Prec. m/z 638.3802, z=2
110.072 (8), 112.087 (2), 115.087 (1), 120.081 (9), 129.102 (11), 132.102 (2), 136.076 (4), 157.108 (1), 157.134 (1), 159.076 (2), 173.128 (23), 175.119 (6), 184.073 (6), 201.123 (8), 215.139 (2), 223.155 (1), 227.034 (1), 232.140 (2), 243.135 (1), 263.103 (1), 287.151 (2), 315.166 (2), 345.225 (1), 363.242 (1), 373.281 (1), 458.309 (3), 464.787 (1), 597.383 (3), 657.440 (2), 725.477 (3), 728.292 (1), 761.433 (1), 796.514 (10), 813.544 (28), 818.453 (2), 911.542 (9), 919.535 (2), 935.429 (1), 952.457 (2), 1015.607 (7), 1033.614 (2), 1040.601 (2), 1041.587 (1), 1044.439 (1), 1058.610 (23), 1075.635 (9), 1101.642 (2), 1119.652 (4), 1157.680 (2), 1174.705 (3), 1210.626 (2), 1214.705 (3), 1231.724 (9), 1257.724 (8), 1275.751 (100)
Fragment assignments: 112.09 is R-NH3 immonium, 120.08 is F immonium, 157.11 is y1-H2O, 173.13 is a2, 175.12 is y1, 201.12 is b2, 232.14 is y2, 263.10 is int(FD), 315.17 is int(DAK), 345.23 is y3, 363.24 is y6-NH3++, 458.31 is y4, 464.79 is y8++, 597.38 is y5-NH3, 725.48 is y6-NH3, 796.51 is y7-NH3, 813.54 is y7, 818.45 is b7, 911.54 is y8-NH3, 1058.61 is y9-NH3, 1075.64 is y9, 1101.64 is b10, 1157.68 is y10-NH3, 1174.71 is y10, 1275.75 is prec
Interpretation: TVFDAKRLIGR
Confidence: secure, 99%
PTMs: none
Molecular formula: C57H98N18O15
Calculated monoisotopic mass: 1274.7459 Da
Precursor error: -0.0 ppm
Share of listed intensity explained: 74%
Cleavages seen: 8 of 10
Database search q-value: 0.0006
Measured neutral mass: 1274.746 Da

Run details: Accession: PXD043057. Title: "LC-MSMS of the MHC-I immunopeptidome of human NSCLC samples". The sample was sourced from Homo sapiens. The sample: material: lung tumor tissue; clinical group: non-small cell lung carcinoma; extract: MHC class I immunoprecipitation (W6/32), eluted peptides. Sample preparation did not include digestion with a protease. Mass spectrometer: orbitrap.